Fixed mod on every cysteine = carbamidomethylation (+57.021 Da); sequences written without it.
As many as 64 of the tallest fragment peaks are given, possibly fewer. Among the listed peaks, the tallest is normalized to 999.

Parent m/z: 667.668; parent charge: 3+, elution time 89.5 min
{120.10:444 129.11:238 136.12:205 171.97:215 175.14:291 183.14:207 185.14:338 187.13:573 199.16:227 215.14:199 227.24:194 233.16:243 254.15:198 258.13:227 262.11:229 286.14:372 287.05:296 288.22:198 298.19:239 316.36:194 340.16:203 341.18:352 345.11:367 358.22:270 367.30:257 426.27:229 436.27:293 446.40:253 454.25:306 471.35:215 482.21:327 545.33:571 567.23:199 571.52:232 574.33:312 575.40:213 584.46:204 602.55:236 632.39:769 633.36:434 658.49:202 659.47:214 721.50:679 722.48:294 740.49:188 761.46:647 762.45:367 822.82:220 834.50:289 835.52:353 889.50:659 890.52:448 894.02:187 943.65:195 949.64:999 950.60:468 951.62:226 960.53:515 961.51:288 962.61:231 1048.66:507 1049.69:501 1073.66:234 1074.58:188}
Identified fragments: y1 +R at 175.14; y2 +L at 288.22; y4 +PC at 545.33; y5 +S at 632.39; y6 +E at 761.46; y7 +Q at 889.50; y8 +A at 960.53; y9 +L at 1073.66; y14 2+ at 822.82; b4 at 358.22; b5 +L at 471.35; b6 +L at 584.46; b4-H2O at 340.16; b4-NH3 at 341.18; b5-NH3 at 454.25; a8 at 740.49; y6 iso1 at 762.45; y7 iso1 at 890.52; y8 iso1 at 961.51; y9 iso1 at 1074.58
ID: GNDALLLACLAQESPCLR
Posterior probability: 99%
PTMs: only the fixed ones
Molecular formula: C83H141N25O28S2
Theoretical neutral mass: 1999.9819 Da
Bonds covered: 11 of 17
Source protein: Uncharacterized protein (TGME49_286230, S8GGR3)
Species: Toxoplasma gondii
Observed mass: 1999.982 Da
Order not fixed by the main ion series: G1-A4, L7-C9, P15-C16

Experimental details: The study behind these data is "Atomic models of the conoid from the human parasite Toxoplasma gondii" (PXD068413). The biological source of the sample is Toxoplasma gondii. Digestion: trypsin. The experiment used Orbitrap Eclipse as its mass spectrometer. Expect fragment mass errors of up to 0.5 m/z.